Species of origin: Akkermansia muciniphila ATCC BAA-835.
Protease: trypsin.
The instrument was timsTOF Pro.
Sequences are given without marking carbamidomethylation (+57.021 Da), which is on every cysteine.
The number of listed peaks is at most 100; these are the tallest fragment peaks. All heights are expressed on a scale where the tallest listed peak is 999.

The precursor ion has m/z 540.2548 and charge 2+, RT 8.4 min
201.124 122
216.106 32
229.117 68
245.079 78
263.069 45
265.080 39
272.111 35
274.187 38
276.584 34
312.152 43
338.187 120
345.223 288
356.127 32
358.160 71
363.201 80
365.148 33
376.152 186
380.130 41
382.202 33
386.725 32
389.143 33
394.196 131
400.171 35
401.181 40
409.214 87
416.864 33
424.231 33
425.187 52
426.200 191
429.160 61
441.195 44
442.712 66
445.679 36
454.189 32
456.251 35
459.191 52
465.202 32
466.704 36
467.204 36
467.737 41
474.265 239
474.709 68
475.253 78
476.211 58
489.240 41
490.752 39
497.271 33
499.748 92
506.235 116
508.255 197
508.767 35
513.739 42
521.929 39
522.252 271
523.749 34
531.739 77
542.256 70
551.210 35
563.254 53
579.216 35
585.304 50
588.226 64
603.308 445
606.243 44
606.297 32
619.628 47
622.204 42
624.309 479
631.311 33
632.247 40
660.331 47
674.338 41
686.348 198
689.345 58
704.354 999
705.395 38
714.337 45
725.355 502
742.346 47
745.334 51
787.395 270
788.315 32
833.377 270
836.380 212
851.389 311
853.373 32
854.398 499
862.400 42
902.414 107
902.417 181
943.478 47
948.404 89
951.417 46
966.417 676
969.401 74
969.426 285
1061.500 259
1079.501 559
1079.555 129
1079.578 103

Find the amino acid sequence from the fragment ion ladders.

The 2+ precursor ion, m/z 540.2548, has neutral mass 1078.495 Da.

With water plus a proton (19.018) as the starting point, the y ladder from the C-terminus reads:
y2 274.187: +255.169 = a mass that would fit R + V
y3 345.223: +71.036 = A
y4 474.265: +129.042 = E
y5 603.308: +129.043 = E
y6 704.354: +101.046 = T
y7 851.389: +147.035 = M(+15.99)
y8 966.417: +115.028 = D
Taking the last y ion from MH+ leaves 113.09 = L/I

Reading the b ions from the N-terminus, with a proton (1.007) as the start:
b2 229.117: +228.110 = a mass that would fit D + L/I, or E + V, or M + P
b3 376.152: +147.035 = M(+15.99)
b5 606.243: +230.091 = a mass that would fit E + T, or M + V

What the steps support is LDM[Oxidation]TEEA[255.169 Da]; they leave the rest open. Leu and Ile weigh the same, so both are written L.

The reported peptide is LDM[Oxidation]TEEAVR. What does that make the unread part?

255.169 Da is VR, whose residues add up to 255.170.
Total: 1078.496 Da calculated, 1078.495 Da from the precursor.

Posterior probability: 0.99
Fragment annotation: a2 201.124; b2 229.117; y2 274.187; b3-CH4SO 312.152; y3 345.223; b3 376.152; y7++ 426.200; y4-H2O 456.251; b4-H2O 459.191; y4 474.265; y8-H2O++ 474.709; p-CH4SO++ 508.255; p-NH3++ 531.739; y5-H2O 585.304; b5-H2O 588.226; y5 603.308; b5 606.243; y6-H2O 686.348; y6 704.354; y7-CH4SO 787.395; b7-H2O 788.315; y7-H2O 833.377; y7 851.389; y8-CH4SO 902.417; y8-H2O 948.404; y8 966.417; p 1079.501